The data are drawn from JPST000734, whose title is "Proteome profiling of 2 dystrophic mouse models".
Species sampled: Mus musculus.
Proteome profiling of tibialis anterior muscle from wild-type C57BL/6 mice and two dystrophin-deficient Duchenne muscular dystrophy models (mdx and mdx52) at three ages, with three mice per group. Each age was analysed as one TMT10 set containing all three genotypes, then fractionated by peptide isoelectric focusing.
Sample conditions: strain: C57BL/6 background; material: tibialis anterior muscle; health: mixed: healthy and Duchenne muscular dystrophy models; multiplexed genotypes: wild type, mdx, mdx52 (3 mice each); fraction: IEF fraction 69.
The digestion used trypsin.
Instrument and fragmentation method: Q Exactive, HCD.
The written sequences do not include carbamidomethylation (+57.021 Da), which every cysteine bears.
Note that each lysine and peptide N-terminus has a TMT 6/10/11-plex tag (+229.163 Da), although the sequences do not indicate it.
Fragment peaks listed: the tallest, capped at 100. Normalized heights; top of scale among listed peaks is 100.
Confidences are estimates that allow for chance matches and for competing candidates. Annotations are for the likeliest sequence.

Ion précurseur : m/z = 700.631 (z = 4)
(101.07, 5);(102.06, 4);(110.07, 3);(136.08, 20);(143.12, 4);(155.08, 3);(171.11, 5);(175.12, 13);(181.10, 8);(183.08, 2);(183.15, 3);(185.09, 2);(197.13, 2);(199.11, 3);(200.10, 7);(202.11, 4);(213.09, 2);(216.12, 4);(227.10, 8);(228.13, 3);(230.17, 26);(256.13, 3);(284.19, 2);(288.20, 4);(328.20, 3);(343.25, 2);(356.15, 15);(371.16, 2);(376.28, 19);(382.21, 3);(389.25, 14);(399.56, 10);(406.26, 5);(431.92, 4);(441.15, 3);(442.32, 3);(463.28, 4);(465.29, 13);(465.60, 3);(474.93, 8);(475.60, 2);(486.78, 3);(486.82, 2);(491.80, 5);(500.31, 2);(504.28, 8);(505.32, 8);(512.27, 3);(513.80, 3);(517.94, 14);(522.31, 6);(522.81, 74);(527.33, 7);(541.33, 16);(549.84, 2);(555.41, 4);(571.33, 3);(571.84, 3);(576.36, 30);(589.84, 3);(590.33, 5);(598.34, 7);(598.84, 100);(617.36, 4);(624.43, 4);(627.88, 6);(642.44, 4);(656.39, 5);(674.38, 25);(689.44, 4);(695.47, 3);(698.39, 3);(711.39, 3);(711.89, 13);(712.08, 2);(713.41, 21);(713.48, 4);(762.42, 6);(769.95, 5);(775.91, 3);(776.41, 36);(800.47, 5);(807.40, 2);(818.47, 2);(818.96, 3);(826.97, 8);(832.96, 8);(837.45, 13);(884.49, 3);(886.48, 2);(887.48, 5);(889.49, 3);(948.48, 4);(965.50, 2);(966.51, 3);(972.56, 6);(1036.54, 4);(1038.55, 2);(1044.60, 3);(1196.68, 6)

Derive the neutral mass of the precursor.
Subtract 1.00728 from the m/z and multiply the result by 4: 2798.495 Da.

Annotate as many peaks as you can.
175.12 is y1 +R, 288.20 is y2 +I, 389.25 is y3 +T, 504.28 is y4 +D, 617.36 is y5 +I, 674.38 is y6 +G, 837.45 is y7 +Y, 965.50 is y8 +Q, 1036.54 is y9 +A, 406.26 is b3^2 +SKH, 463.28 is b4^2 +N, 491.80 is b5^2 +G, 328.20 is b5^3, 541.33 is b6^2 +V, 1196.68 is b7 +D, 598.84 is b7^2, 399.56 is b7^3, 431.92 is b8^3 +P, 711.89 is b9^2 +E, 474.93 is b9^3, 776.41 is b10^2 +E, 517.94 is b10^3, 832.96 is b11^2 +I, 948.48 is y8-NH3, 589.84 is b7-H2O^2, 590.33 is b7-NH3^2, 143.12 is VA-CO internal, 171.11 is VA internal, 185.09 is DP-CO internal, 199.11 is PE-CO internal, 200.10 is AQ internal, 213.09 is DP internal, 227.10 is PE internal, 356.15 is PEE internal, 101.07 is Q immonium, 102.06 is E immonium, 110.07 is H immonium, 136.08 is Y immonium, 230.17 is whole tag, 966.51 is y8 iso1

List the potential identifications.
SKHNGVDPEEIVAQYGIDTIR (prob. 0.99)

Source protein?
Probable leucine--tRNA ligase, mitochondrial (Lars2, Q8VDC0), residues 642 to 662.